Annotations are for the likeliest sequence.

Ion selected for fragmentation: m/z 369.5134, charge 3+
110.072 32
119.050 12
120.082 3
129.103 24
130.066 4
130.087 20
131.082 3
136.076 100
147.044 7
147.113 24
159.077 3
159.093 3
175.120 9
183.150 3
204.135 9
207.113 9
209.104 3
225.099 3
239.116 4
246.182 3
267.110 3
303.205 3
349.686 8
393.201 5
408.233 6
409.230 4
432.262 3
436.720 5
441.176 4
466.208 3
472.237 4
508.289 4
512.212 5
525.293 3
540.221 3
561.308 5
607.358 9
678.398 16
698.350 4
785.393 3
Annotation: 147.113 -> y1, 246.182 -> y2, 432.262 -> y3, 561.308 -> y4, 349.686 -> y5^2+, 785.393 -> y6, 393.201 -> y6^2+, 436.720 -> y7^2+, 472.237 -> y8^2+, 129.103 -> y1-H2O, 130.087 -> y1-NH3, 207.113 -> a2, 131.082 -> AS-CO internal, 159.077 -> AS internal, 225.099 -> SH internal, 239.116 -> HE-CO internal, 267.110 -> HE internal, 441.176 -> SSHE internal, 540.221 -> SHEW internal, 110.072 -> imm. H, 136.076 -> imm. Y, 159.093 -> imm. W
Call: YASSHEWVK
ID confidence: 99%
Modified residues: none; Chemical formula: C51H71N13O15; Bond coverage: 8 of 8; Neutral mass: 1105.518 Da; Residues the ladder does not order: none

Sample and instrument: Cleavage enzyme: trypsin. Fragmentation mode: HCD.